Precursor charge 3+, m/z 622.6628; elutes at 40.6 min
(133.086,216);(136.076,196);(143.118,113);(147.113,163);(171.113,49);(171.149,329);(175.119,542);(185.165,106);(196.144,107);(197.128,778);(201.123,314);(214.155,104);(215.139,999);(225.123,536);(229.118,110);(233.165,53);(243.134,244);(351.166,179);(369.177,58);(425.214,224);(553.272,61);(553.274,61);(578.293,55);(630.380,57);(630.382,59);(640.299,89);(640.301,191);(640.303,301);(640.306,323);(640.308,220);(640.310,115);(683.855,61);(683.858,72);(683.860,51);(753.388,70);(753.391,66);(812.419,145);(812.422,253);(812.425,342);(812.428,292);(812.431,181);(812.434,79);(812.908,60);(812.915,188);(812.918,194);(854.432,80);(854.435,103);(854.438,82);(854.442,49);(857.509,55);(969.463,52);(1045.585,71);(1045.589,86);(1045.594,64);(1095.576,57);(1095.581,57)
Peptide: Q(deam)LGSLQRLN(deam)TLSQYSR
Conf.: 0.90
Alternative assignments: Q(deam)LGSLQ(deam)RLNTLSQYSR (prob. 0.05)
Same sequence; the site is what is uncertain.
PTMs: deamidation on Q1 and deamidation on N9
Formula: C79H132N24O28
Monoisotopic mass: 1864.9643 Da
Intensity explained: 39%
Backbone bonds with an ion: 9 of 15
Observed mass: 1864.967 Da
Residues the ladder does not order: Q1-L2, G3-L5, Q6-L8, Y14-S15
Annotated peaks for the leading candidate:
imm(Y) 136.076
y1 175.119
a2 215.139
b2-H2O 225.123
b2 243.134
b4-H2O 369.177
y3 425.214
y4 553.274
y5 640.306
y11++ 683.858
y6 753.388
y14++ 812.425
y7 854.438
y8 969.463
b10-H2O 1095.581

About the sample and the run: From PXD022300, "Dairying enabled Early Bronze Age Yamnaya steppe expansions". This one is from Homo sapiens. Recorded for this sample: material: dental calculus (ancient). The enzyme used for digestion was trypsin. For these measurements the instrument was Q Exactive HF.